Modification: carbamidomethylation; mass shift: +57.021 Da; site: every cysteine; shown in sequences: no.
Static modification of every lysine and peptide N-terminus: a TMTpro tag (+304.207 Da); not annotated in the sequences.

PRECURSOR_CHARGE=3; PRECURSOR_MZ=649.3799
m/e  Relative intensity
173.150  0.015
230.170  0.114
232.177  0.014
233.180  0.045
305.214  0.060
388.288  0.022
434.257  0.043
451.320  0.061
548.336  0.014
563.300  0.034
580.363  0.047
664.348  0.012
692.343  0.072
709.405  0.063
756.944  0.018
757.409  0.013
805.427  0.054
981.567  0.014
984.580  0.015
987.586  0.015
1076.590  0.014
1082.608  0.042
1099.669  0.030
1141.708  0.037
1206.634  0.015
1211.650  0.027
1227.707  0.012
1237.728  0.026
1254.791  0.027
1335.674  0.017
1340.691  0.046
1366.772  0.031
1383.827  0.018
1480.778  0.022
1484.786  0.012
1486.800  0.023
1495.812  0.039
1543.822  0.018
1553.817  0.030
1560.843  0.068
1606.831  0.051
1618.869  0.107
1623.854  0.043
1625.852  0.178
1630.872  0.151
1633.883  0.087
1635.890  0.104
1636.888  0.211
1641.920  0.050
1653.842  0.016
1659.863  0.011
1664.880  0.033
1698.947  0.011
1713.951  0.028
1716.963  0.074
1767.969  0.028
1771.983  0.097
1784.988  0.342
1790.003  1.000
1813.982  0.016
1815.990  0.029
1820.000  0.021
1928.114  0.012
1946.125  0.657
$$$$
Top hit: EEEIKEEK
ID confidence: 90%
Modified residues: only the fixed ones | Explained intensity: 28% | Cleavages seen: 7 of 7 | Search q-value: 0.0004 | From protein: Titin (TTN, A0A9F5I8Y1) | Location: 31253-31260 | Species: Python bivittatus | Precursor neutral mass: 1945.118 Da | Stretches of unproven order: none
Assigned peaks: cleaved tag = 305.214 | b1 = 434.257 | y1 = 451.320 | b2 = 563.300 | y2 = 580.363 | a3 = 664.348 | b3 = 692.343 | y3 = 709.405 | y7++ = 756.944 | b4 = 805.427 | y4 = 1141.708 | b5 = 1237.728 | y5 = 1254.791 | b6 = 1366.772 | y6 = 1383.827 | b7 = 1495.812 | precursor = 1946.125

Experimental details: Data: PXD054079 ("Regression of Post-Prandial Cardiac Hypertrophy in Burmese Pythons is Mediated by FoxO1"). Material from Python bivittatus was analysed. Sample conditions: material: heart ventricle tissue; mixed: pooled feeding timepoints (TMT multiplex). Digest: trypsin. Data were collected on Q Exactive HF-X. Where isotope peaks gave a fragment's charge, it was converted to its singly charged m/z.